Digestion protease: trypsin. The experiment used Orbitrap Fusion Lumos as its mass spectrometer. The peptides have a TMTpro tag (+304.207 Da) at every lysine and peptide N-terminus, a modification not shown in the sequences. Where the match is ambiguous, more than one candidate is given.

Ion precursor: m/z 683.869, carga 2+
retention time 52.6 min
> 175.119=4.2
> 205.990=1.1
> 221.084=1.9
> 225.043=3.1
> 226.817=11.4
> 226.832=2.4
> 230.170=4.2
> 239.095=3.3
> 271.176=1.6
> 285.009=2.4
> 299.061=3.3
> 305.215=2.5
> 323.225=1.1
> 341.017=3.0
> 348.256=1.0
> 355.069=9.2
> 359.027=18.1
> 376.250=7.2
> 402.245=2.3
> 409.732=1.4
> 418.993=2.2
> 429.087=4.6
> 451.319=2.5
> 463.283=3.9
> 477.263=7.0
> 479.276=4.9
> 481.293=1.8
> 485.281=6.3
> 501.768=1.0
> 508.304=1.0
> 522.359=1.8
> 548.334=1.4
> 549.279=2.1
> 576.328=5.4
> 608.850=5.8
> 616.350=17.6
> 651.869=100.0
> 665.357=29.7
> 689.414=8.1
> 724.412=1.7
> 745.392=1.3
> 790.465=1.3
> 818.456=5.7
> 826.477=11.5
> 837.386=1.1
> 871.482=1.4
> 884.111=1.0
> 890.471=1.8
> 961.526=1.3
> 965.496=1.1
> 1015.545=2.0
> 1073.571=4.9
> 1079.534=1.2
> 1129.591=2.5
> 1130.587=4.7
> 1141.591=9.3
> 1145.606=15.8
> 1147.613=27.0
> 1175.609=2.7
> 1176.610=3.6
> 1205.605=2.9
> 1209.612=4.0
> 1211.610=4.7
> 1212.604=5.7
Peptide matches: {"GDVLEM[Oxidation]NIR": 0.90}
Formula: C51[13C]7H100N14[15N]2O19S
Monoisotopic mass: 1365.7247 Da
Share of listed intensity explained: 40%
Backbone bonds with an ion: 7 of 8
Measured neutral mass: 1365.723 Da
Ions assigned:
> 175.119=4.2 = y1+
> 205.990=1.1 = unknown
> 221.084=1.9 = unknown
> 225.043=3.1 = unknown
> 226.817=11.4 = unknown
> 226.832=2.4 = unknown
> 230.170=4.2 = unknown
> 239.095=3.3 = unknown
> 271.176=1.6 = y2-NH3+
> 285.009=2.4 = unknown
> 299.061=3.3 = unknown
> 305.215=2.5 = cleaved tag
> 323.225=1.1 = unknown
> 341.017=3.0 = unknown
> 348.256=1.0 = unknown
> 355.069=9.2 = unknown
> 359.027=18.1 = unknown
> 376.250=7.2 = unknown
> 402.245=2.3 = y3+
> 409.732=1.4 = unknown
> 418.993=2.2 = unknown
> 429.087=4.6 = unknown
> 451.319=2.5 = unknown
> 463.283=3.9 = unknown
> 477.263=7.0 = b2+
> 479.276=4.9 = unknown
> 481.293=1.8 = unknown
> 485.281=6.3 = y4-CH4SO+
> 501.768=1.0 = unknown
> 508.304=1.0 = unknown
> 522.359=1.8 = unknown
> 548.334=1.4 = a3+
> 549.279=2.1 = y4+
> 576.328=5.4 = b3+
> 608.850=5.8 = unknown
> 616.350=17.6 = unknown
> 651.869=100.0 = parent-CH4SO++
> 665.357=29.7 = unknown
> 689.414=8.1 = b4+
> 724.412=1.7 = unknown
> 745.392=1.3 = unknown
> 790.465=1.3 = a5+
> 818.456=5.7 = b5+
> 826.477=11.5 = y7-CH4SO+
> 837.386=1.1 = unknown
> 871.482=1.4 = unknown
> 884.111=1.0 = unknown
> 890.471=1.8 = y7+
> 961.526=1.3 = unknown
> 965.496=1.1 = b6+
> 1015.545=2.0 = unknown
> 1073.571=4.9 = unknown
> 1079.534=1.2 = b7+
> 1129.591=2.5 = unknown
> 1130.587=4.7 = unknown
> 1141.591=9.3 = unknown
> 1145.606=15.8 = unknown
> 1147.613=27.0 = unknown
> 1175.609=2.7 = unknown
> 1176.610=3.6 = unknown
> 1205.605=2.9 = unknown
> 1209.612=4.0 = unknown
> 1211.610=4.7 = unknown
> 1212.604=5.7 = unknown